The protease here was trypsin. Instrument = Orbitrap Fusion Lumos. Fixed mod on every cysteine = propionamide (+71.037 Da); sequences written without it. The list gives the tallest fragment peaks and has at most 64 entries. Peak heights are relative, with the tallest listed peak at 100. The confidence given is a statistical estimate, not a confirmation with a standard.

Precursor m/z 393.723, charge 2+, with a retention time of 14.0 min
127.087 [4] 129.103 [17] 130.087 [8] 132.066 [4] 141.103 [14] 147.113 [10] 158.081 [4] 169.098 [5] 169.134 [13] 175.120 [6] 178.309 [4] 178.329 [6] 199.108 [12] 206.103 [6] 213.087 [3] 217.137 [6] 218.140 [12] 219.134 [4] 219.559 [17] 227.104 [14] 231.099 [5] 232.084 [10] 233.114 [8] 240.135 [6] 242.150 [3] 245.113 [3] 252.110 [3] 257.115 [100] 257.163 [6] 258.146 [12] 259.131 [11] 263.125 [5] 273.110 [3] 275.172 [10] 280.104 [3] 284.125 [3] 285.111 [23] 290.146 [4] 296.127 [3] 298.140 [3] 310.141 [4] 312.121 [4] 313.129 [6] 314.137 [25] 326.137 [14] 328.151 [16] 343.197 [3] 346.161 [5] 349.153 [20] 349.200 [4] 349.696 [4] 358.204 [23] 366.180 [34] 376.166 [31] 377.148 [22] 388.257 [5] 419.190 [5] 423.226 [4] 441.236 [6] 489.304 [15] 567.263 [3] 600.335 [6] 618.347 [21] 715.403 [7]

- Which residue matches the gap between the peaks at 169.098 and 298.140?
  The gap comes to 129.042. The residue that fits is glutamate (E), residue mass 129.043.

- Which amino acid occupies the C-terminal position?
  Lysine (K)

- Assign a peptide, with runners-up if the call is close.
  APETLQK
Assignment confidence: near certain, 99%

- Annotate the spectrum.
  * 358.204 = y6^2+
* 618.347 = y5
* 129.103 = y1-18
* 328.151 = int(PET)
* 489.304 = y4
* 141.103 = a2
* 258.146 = y2-17
* 147.113 = y1
* 275.172 = y2
* 130.087 = y1-17
* 715.403 = y6
* 257.163 = y2-18
* 600.335 = y5-18
* 441.236 = int(PETL)
* 388.257 = y3
* 169.098 = b2
* 310.141 = int(PET-18)
* 349.200 = y6-18^2+
* 298.140 = b3
* 343.197 = int(TLQ)